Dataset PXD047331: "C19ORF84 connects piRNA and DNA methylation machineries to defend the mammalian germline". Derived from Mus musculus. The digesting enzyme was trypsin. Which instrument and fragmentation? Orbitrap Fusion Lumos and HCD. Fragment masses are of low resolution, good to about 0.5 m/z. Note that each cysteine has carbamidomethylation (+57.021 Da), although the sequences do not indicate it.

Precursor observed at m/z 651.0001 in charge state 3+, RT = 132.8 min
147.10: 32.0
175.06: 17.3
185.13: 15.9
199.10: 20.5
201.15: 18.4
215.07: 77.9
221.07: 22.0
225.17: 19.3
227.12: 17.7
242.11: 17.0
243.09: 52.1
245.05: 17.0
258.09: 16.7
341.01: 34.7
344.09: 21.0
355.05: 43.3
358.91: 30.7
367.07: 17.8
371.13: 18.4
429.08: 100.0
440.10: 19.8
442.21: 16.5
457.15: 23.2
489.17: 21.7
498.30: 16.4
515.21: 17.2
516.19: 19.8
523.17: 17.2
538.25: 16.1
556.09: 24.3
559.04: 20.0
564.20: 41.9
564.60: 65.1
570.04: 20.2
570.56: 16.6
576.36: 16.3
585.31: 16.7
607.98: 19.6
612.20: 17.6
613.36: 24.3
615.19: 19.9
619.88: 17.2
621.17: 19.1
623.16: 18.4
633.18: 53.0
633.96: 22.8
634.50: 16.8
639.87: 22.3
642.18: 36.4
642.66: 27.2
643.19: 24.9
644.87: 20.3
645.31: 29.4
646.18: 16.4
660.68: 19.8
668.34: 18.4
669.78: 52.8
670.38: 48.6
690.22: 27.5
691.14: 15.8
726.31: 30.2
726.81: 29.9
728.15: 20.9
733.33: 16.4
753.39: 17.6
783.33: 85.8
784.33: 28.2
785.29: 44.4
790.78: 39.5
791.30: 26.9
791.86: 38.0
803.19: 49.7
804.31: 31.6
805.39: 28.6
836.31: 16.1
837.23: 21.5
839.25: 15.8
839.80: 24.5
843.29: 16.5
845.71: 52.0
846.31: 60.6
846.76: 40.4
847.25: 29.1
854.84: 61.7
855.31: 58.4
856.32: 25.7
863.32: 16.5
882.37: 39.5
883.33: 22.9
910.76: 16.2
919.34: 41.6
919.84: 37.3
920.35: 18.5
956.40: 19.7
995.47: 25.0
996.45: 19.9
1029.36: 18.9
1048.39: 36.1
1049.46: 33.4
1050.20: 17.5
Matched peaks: y1 at 175.06; y5 at 612.20; y9 at 956.40; y15^2+ at 785.29; b2 at 225.17; b8 at 783.33; b9 at 882.37; b10 at 995.47; b10^2+ at 498.30; b13^2+ at 642.18; b14^2+ at 670.38; y7-17 at 753.39; b6 or y11^2+ at 585.31; prec-18^3+ at 645.31; b8 isotope at 784.33; b9 isotope at 883.33; b10 isotope at 996.45
Ranked matches:
#1 [-17.0265]-QLTGSDPTVISVTGSHVNR (about even, 50%)
Neutral mass: 1949.978 Da